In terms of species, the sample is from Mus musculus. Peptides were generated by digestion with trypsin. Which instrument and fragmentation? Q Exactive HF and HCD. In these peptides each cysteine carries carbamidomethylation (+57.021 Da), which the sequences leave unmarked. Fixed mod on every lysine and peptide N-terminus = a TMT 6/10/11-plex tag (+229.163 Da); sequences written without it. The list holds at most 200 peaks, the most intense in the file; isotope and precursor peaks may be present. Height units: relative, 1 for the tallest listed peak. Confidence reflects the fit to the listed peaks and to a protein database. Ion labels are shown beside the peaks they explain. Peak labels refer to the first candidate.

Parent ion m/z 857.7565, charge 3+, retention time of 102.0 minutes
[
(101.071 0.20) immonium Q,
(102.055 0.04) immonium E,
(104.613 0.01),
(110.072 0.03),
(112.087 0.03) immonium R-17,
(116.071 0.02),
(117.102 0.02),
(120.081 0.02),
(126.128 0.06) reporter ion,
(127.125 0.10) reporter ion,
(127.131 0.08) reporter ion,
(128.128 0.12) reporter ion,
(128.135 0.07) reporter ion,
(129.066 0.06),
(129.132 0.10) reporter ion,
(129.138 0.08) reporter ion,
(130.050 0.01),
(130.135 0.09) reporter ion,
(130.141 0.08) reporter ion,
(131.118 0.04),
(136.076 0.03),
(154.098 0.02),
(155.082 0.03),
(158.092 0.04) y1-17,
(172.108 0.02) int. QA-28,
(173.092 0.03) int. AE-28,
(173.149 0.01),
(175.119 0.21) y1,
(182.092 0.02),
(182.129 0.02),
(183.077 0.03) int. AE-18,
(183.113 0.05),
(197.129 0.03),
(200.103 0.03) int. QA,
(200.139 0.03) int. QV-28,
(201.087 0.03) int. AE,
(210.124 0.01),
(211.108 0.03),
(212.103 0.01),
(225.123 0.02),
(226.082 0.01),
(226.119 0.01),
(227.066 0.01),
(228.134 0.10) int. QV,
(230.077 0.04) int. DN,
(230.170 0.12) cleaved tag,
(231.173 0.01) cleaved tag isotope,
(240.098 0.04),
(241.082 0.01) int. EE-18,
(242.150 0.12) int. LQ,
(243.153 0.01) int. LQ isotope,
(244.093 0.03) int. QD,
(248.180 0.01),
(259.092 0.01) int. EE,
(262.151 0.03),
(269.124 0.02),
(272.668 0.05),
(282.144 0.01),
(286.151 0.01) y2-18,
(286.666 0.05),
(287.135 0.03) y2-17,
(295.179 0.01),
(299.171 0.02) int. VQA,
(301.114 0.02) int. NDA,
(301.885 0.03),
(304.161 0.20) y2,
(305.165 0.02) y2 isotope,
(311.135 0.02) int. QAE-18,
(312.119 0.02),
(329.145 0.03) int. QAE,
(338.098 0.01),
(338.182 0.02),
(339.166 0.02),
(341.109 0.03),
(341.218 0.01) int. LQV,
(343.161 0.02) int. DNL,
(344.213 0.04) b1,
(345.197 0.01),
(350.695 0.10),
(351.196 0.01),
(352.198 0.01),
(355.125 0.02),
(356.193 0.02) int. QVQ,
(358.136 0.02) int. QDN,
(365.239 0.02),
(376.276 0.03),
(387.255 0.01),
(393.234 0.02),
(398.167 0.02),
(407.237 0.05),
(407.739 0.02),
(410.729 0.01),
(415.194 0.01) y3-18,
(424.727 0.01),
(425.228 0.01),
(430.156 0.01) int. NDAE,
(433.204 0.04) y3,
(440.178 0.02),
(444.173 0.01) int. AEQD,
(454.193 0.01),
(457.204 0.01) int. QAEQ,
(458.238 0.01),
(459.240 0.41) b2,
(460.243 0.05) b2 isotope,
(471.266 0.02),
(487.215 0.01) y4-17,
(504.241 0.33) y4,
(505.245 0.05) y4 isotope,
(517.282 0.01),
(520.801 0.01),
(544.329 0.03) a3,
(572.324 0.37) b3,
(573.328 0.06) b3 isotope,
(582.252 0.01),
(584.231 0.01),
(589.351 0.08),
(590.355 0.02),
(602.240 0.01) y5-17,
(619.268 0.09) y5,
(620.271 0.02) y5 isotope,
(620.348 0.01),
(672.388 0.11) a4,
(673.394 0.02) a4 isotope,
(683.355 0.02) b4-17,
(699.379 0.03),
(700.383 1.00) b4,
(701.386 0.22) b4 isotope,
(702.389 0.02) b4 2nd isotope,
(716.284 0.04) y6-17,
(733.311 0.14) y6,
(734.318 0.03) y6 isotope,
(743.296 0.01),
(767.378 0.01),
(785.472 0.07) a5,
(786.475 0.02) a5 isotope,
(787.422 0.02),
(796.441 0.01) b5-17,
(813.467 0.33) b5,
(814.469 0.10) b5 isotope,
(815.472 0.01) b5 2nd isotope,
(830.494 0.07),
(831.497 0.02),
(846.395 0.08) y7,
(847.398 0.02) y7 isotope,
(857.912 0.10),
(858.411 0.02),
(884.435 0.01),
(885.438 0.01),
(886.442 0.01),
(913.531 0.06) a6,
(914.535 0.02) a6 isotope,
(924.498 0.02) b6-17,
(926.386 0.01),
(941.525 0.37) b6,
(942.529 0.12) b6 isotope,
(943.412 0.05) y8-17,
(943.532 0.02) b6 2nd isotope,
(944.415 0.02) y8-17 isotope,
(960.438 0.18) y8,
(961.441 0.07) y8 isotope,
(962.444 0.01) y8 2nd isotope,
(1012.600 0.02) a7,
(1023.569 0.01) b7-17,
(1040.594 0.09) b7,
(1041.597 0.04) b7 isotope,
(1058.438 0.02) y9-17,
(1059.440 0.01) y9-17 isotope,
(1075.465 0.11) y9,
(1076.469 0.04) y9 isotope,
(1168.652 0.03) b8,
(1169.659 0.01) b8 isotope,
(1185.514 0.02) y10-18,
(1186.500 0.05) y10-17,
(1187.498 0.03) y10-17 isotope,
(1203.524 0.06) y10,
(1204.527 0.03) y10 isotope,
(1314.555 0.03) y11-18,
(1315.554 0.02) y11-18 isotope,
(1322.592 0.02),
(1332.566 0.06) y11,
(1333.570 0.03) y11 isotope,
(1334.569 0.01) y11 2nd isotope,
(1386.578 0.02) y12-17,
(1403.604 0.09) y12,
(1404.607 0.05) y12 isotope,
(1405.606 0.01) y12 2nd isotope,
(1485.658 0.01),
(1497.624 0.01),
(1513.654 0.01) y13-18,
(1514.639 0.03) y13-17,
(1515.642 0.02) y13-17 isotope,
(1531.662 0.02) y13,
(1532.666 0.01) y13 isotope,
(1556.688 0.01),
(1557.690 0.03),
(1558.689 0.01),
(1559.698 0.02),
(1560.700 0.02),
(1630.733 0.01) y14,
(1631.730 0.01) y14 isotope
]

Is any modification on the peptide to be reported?
No, none to report.

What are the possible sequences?
NDLQLQVQAEQDNLNDAEER
Conf.: 0.99

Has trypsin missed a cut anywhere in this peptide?
No missed sites.